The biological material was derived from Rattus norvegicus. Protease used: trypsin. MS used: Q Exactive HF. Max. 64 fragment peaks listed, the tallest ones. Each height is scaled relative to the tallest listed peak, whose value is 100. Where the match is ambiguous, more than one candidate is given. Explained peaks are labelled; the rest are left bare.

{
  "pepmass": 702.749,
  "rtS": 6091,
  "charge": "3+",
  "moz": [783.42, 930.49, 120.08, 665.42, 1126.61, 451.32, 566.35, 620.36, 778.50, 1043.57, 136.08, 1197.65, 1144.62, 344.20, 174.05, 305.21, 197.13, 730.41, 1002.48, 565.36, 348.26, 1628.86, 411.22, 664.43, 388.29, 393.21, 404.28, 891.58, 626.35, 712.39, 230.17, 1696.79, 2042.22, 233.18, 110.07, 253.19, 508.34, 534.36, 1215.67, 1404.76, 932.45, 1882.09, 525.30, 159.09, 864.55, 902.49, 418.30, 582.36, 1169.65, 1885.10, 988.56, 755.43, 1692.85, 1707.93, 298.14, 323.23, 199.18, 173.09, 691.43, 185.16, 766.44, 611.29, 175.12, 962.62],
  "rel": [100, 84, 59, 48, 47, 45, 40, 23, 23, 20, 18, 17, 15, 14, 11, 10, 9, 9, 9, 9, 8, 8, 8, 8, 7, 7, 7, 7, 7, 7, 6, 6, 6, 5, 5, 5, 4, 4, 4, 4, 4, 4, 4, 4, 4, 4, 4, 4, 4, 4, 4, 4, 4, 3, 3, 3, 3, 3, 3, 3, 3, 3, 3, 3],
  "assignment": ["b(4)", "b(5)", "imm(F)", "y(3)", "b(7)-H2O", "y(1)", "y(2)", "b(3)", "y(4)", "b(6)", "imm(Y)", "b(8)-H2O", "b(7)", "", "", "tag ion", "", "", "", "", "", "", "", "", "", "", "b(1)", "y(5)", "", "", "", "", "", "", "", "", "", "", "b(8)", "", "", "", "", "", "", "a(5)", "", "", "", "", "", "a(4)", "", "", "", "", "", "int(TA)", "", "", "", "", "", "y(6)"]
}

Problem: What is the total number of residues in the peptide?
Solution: A total of 13 residues.

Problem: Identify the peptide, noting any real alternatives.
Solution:
  [+304.2071]-VSEYFLTALIVDK[+304.2071] [0.99]

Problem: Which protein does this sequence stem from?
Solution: Cadherin-5 (Cdh5, F1M7E5), residues 103 to 115.

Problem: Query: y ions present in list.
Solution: y1, y2, y3, y4, y5 and y6.